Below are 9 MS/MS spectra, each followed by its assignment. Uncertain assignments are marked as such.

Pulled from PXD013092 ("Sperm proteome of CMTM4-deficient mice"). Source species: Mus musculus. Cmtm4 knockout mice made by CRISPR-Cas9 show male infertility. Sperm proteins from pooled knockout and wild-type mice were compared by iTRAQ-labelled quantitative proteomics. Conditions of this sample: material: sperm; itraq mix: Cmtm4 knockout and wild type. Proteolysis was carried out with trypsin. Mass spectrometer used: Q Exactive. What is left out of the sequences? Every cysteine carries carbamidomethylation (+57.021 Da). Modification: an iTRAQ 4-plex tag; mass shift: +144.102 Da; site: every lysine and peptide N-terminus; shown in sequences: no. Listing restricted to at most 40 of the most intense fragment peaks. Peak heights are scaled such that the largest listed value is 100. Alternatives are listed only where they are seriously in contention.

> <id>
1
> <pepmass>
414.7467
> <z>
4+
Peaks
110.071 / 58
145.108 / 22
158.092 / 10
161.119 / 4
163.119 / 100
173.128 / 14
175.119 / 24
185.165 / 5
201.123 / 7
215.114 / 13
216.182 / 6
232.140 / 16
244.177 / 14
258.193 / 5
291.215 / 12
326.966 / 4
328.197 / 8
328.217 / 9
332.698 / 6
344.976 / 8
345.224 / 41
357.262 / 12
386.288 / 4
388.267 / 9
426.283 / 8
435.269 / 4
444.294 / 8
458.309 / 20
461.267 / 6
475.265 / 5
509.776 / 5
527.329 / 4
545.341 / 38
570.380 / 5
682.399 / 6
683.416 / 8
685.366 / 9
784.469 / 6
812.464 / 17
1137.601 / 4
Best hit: unidentified
Measured neutral mass: 1654.958 Da

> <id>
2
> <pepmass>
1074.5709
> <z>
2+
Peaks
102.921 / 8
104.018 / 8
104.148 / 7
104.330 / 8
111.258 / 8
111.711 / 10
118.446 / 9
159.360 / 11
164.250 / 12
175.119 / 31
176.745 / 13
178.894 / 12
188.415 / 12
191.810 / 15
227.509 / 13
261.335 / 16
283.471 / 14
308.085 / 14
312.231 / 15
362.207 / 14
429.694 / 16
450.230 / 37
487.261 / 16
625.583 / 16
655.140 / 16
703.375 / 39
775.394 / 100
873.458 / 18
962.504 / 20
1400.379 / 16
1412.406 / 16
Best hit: no confident match
Measured neutral mass: 2147.127 Da

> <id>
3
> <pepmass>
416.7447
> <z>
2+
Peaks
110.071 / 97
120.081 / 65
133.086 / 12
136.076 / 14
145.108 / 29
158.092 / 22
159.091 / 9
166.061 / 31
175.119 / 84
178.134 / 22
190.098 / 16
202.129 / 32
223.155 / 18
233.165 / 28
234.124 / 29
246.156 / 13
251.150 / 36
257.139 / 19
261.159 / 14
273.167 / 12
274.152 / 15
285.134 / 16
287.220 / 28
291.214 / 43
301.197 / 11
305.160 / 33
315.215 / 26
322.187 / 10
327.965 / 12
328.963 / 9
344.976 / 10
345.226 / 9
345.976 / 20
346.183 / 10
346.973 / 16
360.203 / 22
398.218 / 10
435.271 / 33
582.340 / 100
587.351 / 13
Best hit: none found
Measured neutral mass: 831.475 Da

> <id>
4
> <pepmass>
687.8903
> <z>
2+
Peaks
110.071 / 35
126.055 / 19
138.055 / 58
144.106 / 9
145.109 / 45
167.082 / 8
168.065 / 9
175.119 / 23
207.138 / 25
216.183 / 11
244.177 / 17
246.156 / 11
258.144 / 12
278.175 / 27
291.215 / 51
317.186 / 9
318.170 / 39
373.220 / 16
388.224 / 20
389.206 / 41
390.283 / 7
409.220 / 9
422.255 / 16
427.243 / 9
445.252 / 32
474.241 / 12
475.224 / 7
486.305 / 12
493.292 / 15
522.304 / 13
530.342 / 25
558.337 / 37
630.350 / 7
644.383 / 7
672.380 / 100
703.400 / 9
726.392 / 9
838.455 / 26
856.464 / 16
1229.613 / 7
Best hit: EVEVASPEVK
Confidence in the match: 0.35
Lower-ranked matches: something else 0.65
Measured neutral mass: 1373.766 Da
Marked peaks:
ion	m/z
y1+	291.22
y2+	390.28
y5+	703.40
b2+	373.22
b5+	672.38
b7+	856.46
b7-H2O+	838.46
a1+	246.16
internal-VAS	258.14
whole tag	145.11

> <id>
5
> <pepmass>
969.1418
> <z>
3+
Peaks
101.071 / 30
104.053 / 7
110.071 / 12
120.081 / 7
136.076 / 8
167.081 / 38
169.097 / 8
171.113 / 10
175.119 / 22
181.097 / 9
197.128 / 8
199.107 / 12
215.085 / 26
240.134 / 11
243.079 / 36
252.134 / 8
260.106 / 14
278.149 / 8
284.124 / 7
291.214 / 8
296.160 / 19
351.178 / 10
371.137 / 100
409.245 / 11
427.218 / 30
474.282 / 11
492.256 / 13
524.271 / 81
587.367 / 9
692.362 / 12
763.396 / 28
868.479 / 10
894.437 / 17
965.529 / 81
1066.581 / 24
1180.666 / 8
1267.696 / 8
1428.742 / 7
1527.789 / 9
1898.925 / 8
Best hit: unidentified
Measured neutral mass: 2904.404 Da

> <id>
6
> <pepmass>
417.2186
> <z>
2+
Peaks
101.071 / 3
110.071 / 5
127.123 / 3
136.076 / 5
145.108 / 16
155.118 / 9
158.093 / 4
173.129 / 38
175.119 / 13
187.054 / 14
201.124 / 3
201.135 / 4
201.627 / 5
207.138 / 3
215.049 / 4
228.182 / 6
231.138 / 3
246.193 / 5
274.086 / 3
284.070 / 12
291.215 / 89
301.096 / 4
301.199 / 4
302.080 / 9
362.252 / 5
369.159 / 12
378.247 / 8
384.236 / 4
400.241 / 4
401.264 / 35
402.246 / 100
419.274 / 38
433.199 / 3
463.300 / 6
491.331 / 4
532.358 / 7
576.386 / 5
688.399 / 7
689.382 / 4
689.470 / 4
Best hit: unidentified
Measured neutral mass: 832.423 Da

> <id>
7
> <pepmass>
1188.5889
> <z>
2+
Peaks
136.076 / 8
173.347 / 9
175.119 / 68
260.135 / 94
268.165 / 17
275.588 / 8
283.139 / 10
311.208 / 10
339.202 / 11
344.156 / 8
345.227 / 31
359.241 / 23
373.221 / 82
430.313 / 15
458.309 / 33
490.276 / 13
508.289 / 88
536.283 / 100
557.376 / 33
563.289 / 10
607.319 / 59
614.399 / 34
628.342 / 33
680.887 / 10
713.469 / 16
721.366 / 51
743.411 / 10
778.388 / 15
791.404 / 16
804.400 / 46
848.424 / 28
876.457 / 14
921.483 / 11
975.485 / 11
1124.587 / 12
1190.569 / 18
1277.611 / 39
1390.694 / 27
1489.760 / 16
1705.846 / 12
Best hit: unassigned
Measured neutral mass: 2375.163 Da

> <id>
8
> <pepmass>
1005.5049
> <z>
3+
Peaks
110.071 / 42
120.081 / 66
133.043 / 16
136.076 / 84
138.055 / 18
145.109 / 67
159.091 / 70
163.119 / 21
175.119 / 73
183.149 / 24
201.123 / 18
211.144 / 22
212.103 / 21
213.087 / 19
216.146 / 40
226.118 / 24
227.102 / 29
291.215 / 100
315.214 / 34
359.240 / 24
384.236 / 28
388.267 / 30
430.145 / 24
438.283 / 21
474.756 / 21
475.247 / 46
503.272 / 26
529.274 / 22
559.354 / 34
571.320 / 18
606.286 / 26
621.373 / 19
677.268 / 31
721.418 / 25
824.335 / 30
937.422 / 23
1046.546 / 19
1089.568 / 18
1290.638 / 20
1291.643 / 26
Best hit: DLSSPSQYDTGVALTGLSCFVTPDLAR
Confidence in the match: 0.60
Lower-ranked matches: QECDFLPSAGGTFNISVSGDIDGLITR at M+1 0.10; something else 0.30
Another sequence also explains some of the peaks.
Measured neutral mass: 3013.493 Da
Marked peaks for the leading candidate:
ion	m/z
y1+	175.12
y3+	359.24
y5+	571.32
b4-H2O+	529.27
imm. F	120.08
imm. C(cam)	133.04
imm. Y	136.08
whole tag	145.11

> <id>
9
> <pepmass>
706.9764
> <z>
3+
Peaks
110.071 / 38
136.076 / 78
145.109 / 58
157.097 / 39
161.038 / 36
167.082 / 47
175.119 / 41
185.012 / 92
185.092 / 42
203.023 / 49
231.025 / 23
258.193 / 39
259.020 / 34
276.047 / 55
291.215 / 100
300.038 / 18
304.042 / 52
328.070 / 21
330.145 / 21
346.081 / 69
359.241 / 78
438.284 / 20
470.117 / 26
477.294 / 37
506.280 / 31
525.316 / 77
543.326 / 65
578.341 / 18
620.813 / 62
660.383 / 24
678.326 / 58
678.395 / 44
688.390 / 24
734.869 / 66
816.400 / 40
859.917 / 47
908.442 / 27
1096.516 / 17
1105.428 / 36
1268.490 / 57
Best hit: unassigned
Measured neutral mass: 2117.907 Da